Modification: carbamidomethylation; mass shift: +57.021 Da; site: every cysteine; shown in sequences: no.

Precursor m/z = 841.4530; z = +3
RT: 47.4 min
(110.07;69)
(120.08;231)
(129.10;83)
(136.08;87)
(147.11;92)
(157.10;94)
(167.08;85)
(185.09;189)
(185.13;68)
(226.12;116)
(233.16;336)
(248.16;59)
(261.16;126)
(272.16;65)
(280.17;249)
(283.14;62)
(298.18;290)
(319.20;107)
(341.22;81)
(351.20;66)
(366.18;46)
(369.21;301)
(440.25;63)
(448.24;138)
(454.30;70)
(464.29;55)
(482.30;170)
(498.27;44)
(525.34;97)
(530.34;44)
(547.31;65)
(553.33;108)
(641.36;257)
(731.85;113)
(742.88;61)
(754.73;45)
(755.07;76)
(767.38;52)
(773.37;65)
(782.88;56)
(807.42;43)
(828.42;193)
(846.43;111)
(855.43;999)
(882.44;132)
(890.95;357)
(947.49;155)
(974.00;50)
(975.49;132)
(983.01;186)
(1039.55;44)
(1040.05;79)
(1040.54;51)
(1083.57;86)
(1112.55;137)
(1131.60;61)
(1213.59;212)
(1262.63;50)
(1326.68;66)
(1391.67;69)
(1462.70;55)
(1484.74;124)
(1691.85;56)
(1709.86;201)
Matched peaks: y1 = 147.11, y2 = 248.16, y3 = 319.20, y4 = 448.24, y5 = 547.31, y8 = 828.42, y9 = 975.49, y10 = 1112.55, y11 = 1213.59, y12 = 1326.68, y14 = 1484.74, y14^2 = 742.88, y16 = 1709.86, y16^2 = 855.43, y17^2 = 890.95, y18^2 = 947.49, y19^2 = 983.01, y20^2 = 1039.55, y22^2 = 1131.60, y22^3 = 754.73, b2 = 261.16, y1-H2O = 129.10, y16-H2O = 1691.85, y16-H2O^2 = 846.43, y17-NH3^2 = 882.44, y19-H2O^2 = 974.00, a2 = 233.16, PS-CO internal = 157.10, PS-H2O internal = 167.08, PS internal = 185.09, LA internal = 185.13, PQ internal = 226.12, SLA internal = 272.16, LPS-H2O internal = 280.17, PQG internal = 283.14, LPS internal = 298.18, HVE internal = 366.18, PSLA internal = 369.21, PSLAL internal = 482.30, PSLALA internal = 553.33, imm H = 110.07, imm F = 120.08, y22^3 13C = 755.07, y20^2 13C = 1040.05
Peptide: FLPSLALAPQGTITHFGSHVEATK
Reliability: 0.99
Other possibilities: nothing close
Molecular formula: C116H180N30O33
Calculated mass: 2521.3329 Da
Precursor mass error: +1.7 ppm
Matched intensity: 81%
Cleavages seen: 17 of 23
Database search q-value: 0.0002
Residues the ladder does not order: F1-L2, P3-S4, P9-Q10, G11-T12, G17-H19

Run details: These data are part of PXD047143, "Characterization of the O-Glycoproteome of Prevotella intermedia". Species sampled: Prevotella intermedia ATCC 25611 = DSM 20706. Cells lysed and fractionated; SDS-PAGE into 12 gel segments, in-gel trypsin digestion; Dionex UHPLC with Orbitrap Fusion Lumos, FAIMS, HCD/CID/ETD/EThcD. The sample: strain: ATCC 25611. Digestion was done with trypsin. MS/MS acquired on Orbitrap Fusion Lumos.